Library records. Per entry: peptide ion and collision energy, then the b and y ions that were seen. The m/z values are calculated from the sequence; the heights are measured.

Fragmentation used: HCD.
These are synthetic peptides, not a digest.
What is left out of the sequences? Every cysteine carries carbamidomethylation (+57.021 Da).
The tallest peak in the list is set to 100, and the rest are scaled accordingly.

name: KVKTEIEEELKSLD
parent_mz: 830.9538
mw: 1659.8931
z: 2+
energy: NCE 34
peak_mz: [228.171,247.129,334.161,356.266,457.313,462.256,543.787,575.340,586.356,664.377,699.440,707.893,717.372,764.435,828.483,957.525,962.468,1075.552,1086.568,1199.652,1305.642]
relInt: [75,25,8,42,8,100,25,33,25,17,42,50,25,17,25,33,8,8,75,83,8]
ion: ["b2","y2","y3","b3","b4","y4","b9²⁺","y5","b5","b11²⁺","b6","b12²⁺","y12²⁺","b13²⁺","b7","b8","y8","y9","b9","b10","y11"]

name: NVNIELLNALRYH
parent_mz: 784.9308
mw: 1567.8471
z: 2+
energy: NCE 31
peak_mz: [156.077,214.119,319.140,328.162,441.246,475.241,500.290,564.812,570.288,588.325,621.354,659.362,678.375,683.372,727.909,773.405,796.456,886.489,981.536,999.573,1128.616,1241.700,1250.722,1355.743,1413.785]
relInt: [61,84,21,79,30,23,2,7,27,21,7,27,37,14,6,80,7,69,5,68,100,32,14,47,12]
ion: ["y1","b2","y2","b3","b4","y3","y8²⁺","y9²⁺","b5","y4","y10²⁺","y5","y11²⁺","b6","y12²⁺","y6","b7","y7","b9","y8","y9","y10","b11","y11","b12"]

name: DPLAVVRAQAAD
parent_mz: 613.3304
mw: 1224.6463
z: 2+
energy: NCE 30
peak_mz: [134.045,205.082,213.087,276.119,326.171,397.208,475.775,511.293,555.817,631.316,730.384,751.446,822.483,829.453,900.490,950.542,1013.574,1021.579]
relInt: [5,11,37,5,57,65,10,11,7,19,54,5,5,84,100,12,25,12]
ion: ["y1","y2","b2","y3","b3","b4","b9²⁺","b10²⁺","y11²⁺","y6","y7","b7","b8","y8","y9","b9","y10","b10"]

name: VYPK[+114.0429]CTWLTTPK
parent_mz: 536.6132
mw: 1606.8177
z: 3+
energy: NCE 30
peak_mz: [147.113,244.166,263.139,345.213,446.261,559.345,624.824,673.350,745.424,754.882,846.472,863.408,1006.503]
relInt: [2,26,11,5,7,14,4,100,5,4,4,1,6]
ion: ["y1","y2","b2","y3","y4","y5","y9²⁺","y10²⁺","y6","y11²⁺","y7","b6","y8"]

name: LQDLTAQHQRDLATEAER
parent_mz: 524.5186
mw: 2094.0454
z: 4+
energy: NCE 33
peak_mz: [175.119,242.150,357.177,375.199,504.241,508.922,518.265,530.773,531.278,542.605,580.299,594.802,605.289,618.642,661.328,663.331,676.326,727.361,762.879,789.410,813.403,869.945,904.437,927.459]
relInt: [26,18,10,22,14,8,5,17,7,29,20,37,31,45,7,66,24,40,72,12,100,21,7,11]
ion: ["y1","b2","b3","y3","y4","y13³⁺","b9²⁺","y9²⁺","b14³⁺","y14³⁺","y15³⁺","y10²⁺","y5","y16³⁺","y17³⁺","y11²⁺","y6","y12²⁺","y13²⁺","y7","y14²⁺","y15²⁺","y8","y16²⁺"]

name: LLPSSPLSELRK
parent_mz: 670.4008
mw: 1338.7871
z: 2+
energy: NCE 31
peak_mz: [147.113,227.175,416.298,421.758,465.274,508.790,557.317,613.859,632.373,745.457,842.509,929.541,1016.573,1113.626]
relInt: [2,6,2,4,10,3,100,5,3,1,14,6,5,17]
ion: ["y1","b2","y3","y7²⁺","y8²⁺","y9²⁺","y10²⁺","y11²⁺","y5","y6","y7","y8","y9","y10"]

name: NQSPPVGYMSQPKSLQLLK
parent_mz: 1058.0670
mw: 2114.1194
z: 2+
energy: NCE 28
peak_mz: [243.109,330.141,373.281,501.340,623.315,680.336,701.456,843.400,844.974,893.500,926.603,937.016,974.440,985.014,1054.662,1141.694,1189.531,1272.734,1435.798,1492.819,1688.940,1785.993]
relInt: [11,4,2,1,3,1,1,1,3,100,11,26,2,2,1,4,3,4,3,6,3,1]
ion: ["b2","b3","y3","y4","b6","b7","y6","b8","y15²⁺","y16²⁺","y8","y17²⁺","b9","b18²⁺","y9","y10","b11","y11","y12","y13","y15","y16"]